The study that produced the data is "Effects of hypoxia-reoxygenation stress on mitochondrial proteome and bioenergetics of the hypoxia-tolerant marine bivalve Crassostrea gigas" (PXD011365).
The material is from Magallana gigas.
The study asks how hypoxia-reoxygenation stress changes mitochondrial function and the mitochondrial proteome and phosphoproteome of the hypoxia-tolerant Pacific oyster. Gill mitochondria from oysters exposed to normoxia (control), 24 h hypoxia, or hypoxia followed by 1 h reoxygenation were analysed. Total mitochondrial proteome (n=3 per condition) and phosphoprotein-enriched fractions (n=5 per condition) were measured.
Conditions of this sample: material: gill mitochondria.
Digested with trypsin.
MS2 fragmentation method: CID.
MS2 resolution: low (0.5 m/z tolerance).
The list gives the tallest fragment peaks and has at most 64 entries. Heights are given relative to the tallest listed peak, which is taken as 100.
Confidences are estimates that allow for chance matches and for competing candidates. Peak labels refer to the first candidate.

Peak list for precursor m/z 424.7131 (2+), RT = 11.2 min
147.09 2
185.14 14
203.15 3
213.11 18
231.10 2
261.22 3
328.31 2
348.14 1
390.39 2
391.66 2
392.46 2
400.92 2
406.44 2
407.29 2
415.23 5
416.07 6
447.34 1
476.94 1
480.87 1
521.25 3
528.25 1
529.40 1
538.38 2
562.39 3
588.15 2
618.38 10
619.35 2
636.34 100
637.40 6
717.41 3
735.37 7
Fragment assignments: [(261.22, "y2 +NK"), (521.25, "y4 +ME"), (636.34, "y5 +D"), (735.37, "y6 +V"), (213.11, "b2 +IV"), (588.15, "b5 +DME"), (618.38, "y5-H2O"), (717.41, "y6-H2O"), (185.14, "a2"), (637.40, "y5+i")]
Leading candidate: IVDMENK
Confidence: 0.99
Alternative assignments: nothing close
Modifications: none; Molecular formula: C35H61N9O13S; Theoretical neutral mass: 847.4110 Da; Cleavages seen: 4 of 6; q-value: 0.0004; Precursor neutral mass: 847.412 Da